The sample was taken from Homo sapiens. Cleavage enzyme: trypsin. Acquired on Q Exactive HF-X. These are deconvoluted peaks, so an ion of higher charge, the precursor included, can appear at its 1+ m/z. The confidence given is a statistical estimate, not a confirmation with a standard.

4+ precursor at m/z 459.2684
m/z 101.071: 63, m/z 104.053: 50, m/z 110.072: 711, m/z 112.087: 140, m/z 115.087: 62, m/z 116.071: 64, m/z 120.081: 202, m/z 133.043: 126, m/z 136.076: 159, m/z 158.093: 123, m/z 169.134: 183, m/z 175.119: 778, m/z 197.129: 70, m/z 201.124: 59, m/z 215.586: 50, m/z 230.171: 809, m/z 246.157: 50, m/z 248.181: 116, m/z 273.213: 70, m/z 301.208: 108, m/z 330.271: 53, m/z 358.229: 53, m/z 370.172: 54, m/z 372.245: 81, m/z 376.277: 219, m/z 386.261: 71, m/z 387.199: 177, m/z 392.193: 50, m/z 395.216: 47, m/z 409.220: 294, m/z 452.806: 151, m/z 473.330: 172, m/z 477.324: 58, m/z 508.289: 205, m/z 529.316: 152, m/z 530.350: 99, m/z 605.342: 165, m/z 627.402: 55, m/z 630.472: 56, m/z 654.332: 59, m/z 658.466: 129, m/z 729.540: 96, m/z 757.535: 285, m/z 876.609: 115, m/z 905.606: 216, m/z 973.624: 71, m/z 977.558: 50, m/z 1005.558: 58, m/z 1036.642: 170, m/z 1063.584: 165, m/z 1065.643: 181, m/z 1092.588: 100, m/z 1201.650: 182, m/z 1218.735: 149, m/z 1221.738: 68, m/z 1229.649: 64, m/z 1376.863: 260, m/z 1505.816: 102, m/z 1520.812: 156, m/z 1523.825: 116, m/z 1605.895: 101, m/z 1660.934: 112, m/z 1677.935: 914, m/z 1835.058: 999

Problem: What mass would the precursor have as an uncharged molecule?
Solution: In daltons, 1833.044, from (m/z − 1.00728) × 4.

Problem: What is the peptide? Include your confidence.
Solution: (+229.16)-AK(+229.16)VFC(+57.02)VQRPDR [secure, 99%]

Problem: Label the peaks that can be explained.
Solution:
| m/z | ion |
|---|---|
| 101.071 | immonium Q |
| 112.087 | immonium R-NH3 |
| 120.081 | immonium F |
| 133.043 | immonium C(cam) |
| 158.093 | y1-NH3 |
| 175.119 | y1 |
| 230.171 | tag ion |
| 273.213 | a1 |
| 301.208 | b1 |
| 370.172 | y3-NH3 |
| 387.199 | y3 |
| 452.806 | b4++ |
| 630.472 | a2 |
| 654.332 | y5-NH3 |
| 658.466 | b2 |
| 729.540 | a3 |
| 757.535 | b3 |

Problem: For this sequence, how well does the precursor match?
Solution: Theoretical m/z 459.2685; mass error -0.2 ppm.

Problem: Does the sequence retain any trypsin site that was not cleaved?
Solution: Cleavage was missed after K2, for a total of 1.

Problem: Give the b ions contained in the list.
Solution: b1, b2, b3 and b4.

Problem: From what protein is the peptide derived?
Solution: Angio-associated migratory cell protein (AAMP, Q13685), residues 424 to 434.